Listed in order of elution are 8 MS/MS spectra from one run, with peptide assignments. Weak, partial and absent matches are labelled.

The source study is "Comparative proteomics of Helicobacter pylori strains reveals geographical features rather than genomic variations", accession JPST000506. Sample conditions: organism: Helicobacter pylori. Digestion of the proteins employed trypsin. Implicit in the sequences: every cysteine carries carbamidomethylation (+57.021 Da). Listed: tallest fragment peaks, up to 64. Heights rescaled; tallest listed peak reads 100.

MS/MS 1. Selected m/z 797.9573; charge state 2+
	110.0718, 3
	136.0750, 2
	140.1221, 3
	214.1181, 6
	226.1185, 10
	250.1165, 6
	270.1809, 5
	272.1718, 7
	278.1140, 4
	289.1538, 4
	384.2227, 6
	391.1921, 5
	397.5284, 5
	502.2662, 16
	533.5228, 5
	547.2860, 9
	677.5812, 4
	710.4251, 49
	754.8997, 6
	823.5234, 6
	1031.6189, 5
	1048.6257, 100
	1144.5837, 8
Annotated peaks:
ion	m/z
y(2)+ +PR	272.1718
y(6)+	710.4251
y(7)+ +I	823.5234
y(9)+ +PQ	1048.6257
b(3)+ +LGV	270.1809
b(4)+ +N	384.2227
b(5)+ +Y	547.2860
int. VN	214.1181
int. PQ	226.1185
int. NY-CO	250.1165
int. NY	278.1140
int. YPQI	502.2662
immonium Y	136.0750
Peptide call: LGVNYPQIPVNKPR (90%)
Calculated mass: 1593.8991 Da | Error: +0.6 ppm | Share of listed intensity explained: 82% | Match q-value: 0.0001 | Protein's organism: Helicobacter pylori | Order not fixed by the main ion series: L1-V3, P6-Q7, P9-K12, P13-R14

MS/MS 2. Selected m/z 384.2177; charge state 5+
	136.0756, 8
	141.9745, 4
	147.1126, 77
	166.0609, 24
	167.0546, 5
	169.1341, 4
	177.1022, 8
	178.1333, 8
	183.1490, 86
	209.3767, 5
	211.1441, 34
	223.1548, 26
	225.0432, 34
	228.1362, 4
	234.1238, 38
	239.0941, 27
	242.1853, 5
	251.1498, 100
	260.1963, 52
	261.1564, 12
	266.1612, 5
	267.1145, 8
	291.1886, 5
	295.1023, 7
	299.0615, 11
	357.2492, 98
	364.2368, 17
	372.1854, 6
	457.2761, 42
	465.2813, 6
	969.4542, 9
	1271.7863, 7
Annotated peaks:
ion	m/z
y(1)+ +K	147.1126
y(2)+ +L	260.1963
y(3)+ +P	357.2492
b(2)+ +LH	251.1498
b(3)+ +I	364.2368
y(2)-H2O+	242.1853
a(2)+	223.1548
int. PL-CO	183.1490
int. PL	211.1441
int. IN	228.1362
int. HK	266.1612
immonium Y	136.0756
Peptide call: LHINTHKYDDPLIPLK (90%)
Calculated mass: 1916.0520 Da | Error: +0.1 ppm | Share of listed intensity explained: 65% | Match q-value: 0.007 | Order not fixed by the main ion series: L1-H2, N4-I13

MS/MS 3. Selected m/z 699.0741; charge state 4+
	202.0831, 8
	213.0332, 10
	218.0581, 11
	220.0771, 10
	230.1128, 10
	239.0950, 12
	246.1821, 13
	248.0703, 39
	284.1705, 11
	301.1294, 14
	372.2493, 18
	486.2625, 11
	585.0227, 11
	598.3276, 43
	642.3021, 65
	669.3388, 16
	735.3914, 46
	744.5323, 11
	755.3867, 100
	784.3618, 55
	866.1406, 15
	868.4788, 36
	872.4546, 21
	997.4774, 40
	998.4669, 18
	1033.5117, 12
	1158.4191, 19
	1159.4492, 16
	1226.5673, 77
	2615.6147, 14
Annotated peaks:
ion	m/z
y(2)+ +HK	284.1705
y(6)+	598.3276
y(7)+ +H	735.3914
y(8)+ +H	872.4546
b(2)+ +SC	248.0703
b(10)+	1158.4191
a(2)+	220.0771
Peptide call: SCELNHAEGCMVLGSLYHHGVGTHK (90%)
Calculated mass: 2792.2581 Da | Error: +3.3 ppm | Share of listed intensity explained: 24% | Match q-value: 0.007 | Protein's organism: Helicobacter pylori | Order not fixed by the main ion series: S1-C2, E3-C10, M11-Y17, G20-T23, H24-K25
Looks chimeric with: HYQVNIITQNVDDLHER [z=3] - b(2)+ 301.1294, b(5)+ 642.3021, b(6)+ 755.3867, y(6)+ 784.3618, y(10)+ 1226.5673

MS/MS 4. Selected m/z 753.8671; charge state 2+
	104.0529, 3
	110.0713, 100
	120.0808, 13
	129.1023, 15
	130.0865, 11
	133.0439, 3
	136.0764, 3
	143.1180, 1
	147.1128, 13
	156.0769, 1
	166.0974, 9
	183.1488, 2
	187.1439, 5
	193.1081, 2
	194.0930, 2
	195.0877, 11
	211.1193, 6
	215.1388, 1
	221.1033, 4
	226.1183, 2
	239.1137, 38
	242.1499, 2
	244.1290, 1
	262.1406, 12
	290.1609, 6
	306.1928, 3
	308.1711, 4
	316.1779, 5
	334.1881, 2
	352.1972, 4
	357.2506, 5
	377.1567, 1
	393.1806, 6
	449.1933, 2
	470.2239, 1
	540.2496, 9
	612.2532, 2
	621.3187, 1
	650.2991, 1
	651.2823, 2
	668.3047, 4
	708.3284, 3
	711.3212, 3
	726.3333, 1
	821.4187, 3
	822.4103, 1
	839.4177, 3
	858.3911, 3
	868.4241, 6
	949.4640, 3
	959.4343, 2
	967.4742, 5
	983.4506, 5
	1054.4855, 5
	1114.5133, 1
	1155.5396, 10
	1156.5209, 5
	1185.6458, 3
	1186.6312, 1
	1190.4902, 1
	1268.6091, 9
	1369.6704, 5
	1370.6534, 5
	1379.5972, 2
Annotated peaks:
ion	m/z
y(1)+ +K	147.1128
y(2)+ +D	262.1406
y(3)+ +M	393.1806
y(4)+ +F	540.2496
y(5)+ +Q	668.3047
y(7)+ +SL	868.4241
y(8)+ +D	983.4506
y(9)+ +A	1054.4855
y(10)+ +T	1155.5396
y(11)+ +I	1268.6091
y(12)+ +T	1369.6704
b(2)+ +HT	239.1137
b(3)+ +I	352.1972
b(7)+	726.3333
b(8)+ +L	839.4177
b(9)+ +Q	967.4742
y(1)-H2O+	129.1023
y(1)-NH3+	130.0865
y(2)-H2O+	244.1290
y(5)-H2O+	650.2991
y(5)-NH3+	651.2823
b(2)-H2O+	221.1033
b(3)-H2O+	334.1881
b(7)-H2O+	708.3284
b(8)-H2O+	821.4187
b(9)-H2O+	949.4640
a(2)+	211.1193
int. TI-CO	187.1439
int. TI	215.1388
int. LQ	242.1499
immonium M	104.0529
immonium H	110.0713
immonium F	120.0808
Peptide call: HTITADSLQFMDK (99%)
Calculated mass: 1505.7184 Da | Error: +0.8 ppm | Share of listed intensity explained: 77% | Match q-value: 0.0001 | Protein's organism: Helicobacter pylori | Order not fixed by the main ion series: none

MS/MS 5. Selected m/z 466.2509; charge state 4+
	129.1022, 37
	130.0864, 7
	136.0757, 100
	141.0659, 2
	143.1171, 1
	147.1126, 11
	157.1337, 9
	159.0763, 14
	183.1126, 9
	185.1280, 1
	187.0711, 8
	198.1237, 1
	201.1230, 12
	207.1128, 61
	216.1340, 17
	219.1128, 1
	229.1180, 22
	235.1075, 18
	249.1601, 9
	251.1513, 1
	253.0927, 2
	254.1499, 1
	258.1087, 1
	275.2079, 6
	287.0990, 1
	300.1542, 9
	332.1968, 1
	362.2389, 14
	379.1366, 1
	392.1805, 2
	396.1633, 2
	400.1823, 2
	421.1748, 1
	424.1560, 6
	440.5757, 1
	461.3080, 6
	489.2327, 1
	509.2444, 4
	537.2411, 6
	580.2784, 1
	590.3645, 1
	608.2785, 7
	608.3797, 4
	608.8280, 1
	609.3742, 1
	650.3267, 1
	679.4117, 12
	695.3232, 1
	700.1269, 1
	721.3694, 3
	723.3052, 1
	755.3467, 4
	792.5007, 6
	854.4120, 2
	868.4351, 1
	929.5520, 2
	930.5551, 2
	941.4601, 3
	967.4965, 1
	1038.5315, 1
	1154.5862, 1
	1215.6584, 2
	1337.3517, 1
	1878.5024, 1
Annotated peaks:
ion	m/z
y(1)+ +K	147.1126
y(2)+ +K	275.2079
y(3)+ +S	362.2389
y(4)+ +V	461.3080
y(5)+ +F	608.3797
y(6)+ +A	679.4117
y(7)+ +I	792.5007
y(8)+ +H	929.5520
y(11)+ +GND	1215.6584
b(2)+ +AY	235.1075
y(1)-H2O+	129.1022
y(1)-NH3+	130.0864
y(5)-H2O+	590.3645
a(2)+	207.1128
int. AL-CO	157.1337
int. DA-CO	159.0763
int. AL	185.1280
int. DA	187.0711
int. SK-H2O	198.1237
int. LD-CO	201.1230
int. SK	216.1340
int. AF	219.1128
int. LD	229.1180
int. HI	251.1513
int. DH	253.0927
int. GND	287.0990
int. LDA	300.1542
int. IAF	332.1968
int. YLD	392.1805
int. LGND	400.1823
int. GNDH	424.1560
immonium Y	136.0757
Peptide call: AYLDALGNDHIAFVSKK (99%)
Calculated mass: 1860.9734 Da | Error: +0.6 ppm | Share of listed intensity explained: 84% | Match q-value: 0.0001 | Protein's organism: Helicobacter pylori | Order not fixed by the main ion series: A1-Y2, L3-L6, G7-D9

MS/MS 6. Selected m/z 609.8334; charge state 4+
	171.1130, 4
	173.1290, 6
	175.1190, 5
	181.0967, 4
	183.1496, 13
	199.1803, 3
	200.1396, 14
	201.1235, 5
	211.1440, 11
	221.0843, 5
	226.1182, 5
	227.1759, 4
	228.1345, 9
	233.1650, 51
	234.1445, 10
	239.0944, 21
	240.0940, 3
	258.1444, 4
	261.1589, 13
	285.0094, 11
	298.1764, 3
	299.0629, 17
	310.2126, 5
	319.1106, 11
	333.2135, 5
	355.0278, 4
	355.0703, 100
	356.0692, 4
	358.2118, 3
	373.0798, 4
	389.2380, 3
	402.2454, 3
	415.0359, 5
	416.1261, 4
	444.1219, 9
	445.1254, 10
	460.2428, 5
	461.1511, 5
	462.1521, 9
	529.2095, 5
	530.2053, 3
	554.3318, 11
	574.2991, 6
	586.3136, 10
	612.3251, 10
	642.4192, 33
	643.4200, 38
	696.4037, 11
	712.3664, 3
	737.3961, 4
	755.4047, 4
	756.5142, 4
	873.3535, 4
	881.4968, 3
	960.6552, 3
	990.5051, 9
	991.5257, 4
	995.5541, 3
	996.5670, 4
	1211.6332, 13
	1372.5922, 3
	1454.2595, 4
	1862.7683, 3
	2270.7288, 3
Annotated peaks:
ion	m/z
y(3)+ +LEK	389.2380
y(6)+ +GHI	696.4037
y(9)+ +ADI	995.5541
y(11)+ +SE	1211.6332
b(2)+ +FI	261.1589
y(2)-H2O+	258.1444
a(2)+	233.1650
Peptide call: FIGENKKPTPLSEADIGHILEK (60%) / another sequence or form (40%)

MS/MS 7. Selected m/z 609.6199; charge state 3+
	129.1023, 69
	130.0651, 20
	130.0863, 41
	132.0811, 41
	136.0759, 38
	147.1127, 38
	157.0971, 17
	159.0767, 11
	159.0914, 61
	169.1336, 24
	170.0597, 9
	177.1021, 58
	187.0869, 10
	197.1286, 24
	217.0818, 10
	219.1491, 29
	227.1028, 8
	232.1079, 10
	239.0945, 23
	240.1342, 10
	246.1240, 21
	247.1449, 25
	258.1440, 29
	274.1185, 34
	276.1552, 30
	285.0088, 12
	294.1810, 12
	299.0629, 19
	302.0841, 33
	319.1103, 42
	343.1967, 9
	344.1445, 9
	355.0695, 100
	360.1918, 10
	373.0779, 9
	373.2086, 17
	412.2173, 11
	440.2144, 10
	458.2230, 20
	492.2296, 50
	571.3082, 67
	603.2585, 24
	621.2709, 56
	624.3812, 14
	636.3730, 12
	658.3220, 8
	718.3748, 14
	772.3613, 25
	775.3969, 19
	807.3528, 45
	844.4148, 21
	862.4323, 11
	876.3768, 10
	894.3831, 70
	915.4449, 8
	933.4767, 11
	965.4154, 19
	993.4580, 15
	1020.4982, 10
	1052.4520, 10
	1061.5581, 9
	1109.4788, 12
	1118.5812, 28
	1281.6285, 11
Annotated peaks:
ion	m/z
y(1)+ +K	147.1127
y(2)+ +E	276.1552
y(4)+ +SE	492.2296
y(5)+ +E	621.2709
y(6)+ +W	807.3528
y(7)+ +S	894.3831
y(8)+ +A	965.4154
y(9)+ +S	1052.4520
y(10)+ +G	1109.4788
b(3)+ +KVD	343.1967
b(4)+ +D	458.2230
b(5)+ +L	571.3082
b(6)+ +F	718.3748
b(7)+ +G	775.3969
b(8)+ +S	862.4323
b(9)+ +A	933.4767
b(10)+ +S	1020.4982
y(1)-H2O+	129.1023
y(1)-NH3+	130.0863
y(2)-H2O+	258.1440
y(5)-H2O+	603.2585
y(7)-H2O+	876.3768
b(4)-H2O+	440.2144
b(8)-H2O+	844.4148
int. SA	159.0767
int. ES	217.0818
int. SW-CO	246.1240
int. SW	274.1185
int. DDL	344.1445
immonium W	159.0914
Peptide call: KVDDLFGSASWESEEK (99%)
Calculated mass: 1825.8370 Da | Error: +0.5 ppm | Share of listed intensity explained: 53% | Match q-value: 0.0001 | Order not fixed by the main ion series: K1-D3, S13-E14

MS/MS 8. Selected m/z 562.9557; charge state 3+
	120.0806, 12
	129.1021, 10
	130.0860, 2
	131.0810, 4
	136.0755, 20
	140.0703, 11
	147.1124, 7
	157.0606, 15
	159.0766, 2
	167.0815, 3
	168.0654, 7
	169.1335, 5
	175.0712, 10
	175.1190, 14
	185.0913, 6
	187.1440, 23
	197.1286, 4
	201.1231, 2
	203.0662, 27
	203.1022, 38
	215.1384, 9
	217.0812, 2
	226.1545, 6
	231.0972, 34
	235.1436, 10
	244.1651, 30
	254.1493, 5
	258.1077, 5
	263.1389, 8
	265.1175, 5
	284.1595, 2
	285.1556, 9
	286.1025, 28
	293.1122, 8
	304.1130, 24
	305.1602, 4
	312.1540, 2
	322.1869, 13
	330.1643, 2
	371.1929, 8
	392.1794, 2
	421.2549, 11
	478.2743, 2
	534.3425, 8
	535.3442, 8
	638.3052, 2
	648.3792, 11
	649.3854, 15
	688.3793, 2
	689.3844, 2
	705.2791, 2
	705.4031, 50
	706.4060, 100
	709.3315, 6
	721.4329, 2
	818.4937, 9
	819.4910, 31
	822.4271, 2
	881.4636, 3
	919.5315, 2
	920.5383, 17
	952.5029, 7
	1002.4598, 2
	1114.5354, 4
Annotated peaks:
ion	m/z
y(1)+ +K	147.1124
y(2)+ +P	244.1651
y(6)+	721.4329
y(7)+ +C	881.4636
y(8)+ +A	952.5029
b(2)+ +TE	231.0972
b(3)+ +V	330.1643
y(1)-H2O+	129.1021
y(1)-NH3+	130.0860
y(2)-H2O+	226.1545
b(3)-H2O+	312.1540
a(2)+	203.1022
immonium Y	136.0755
Peptide call: TEVYELACHLNIPK (99%)
Calculated mass: 1685.8447 Da | Error: +0.3 ppm | Share of listed intensity explained: 22% | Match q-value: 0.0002 | Protein's organism: Helicobacter pylori | Order not fixed by the main ion series: T1-E2, Y4-L6, H9-I12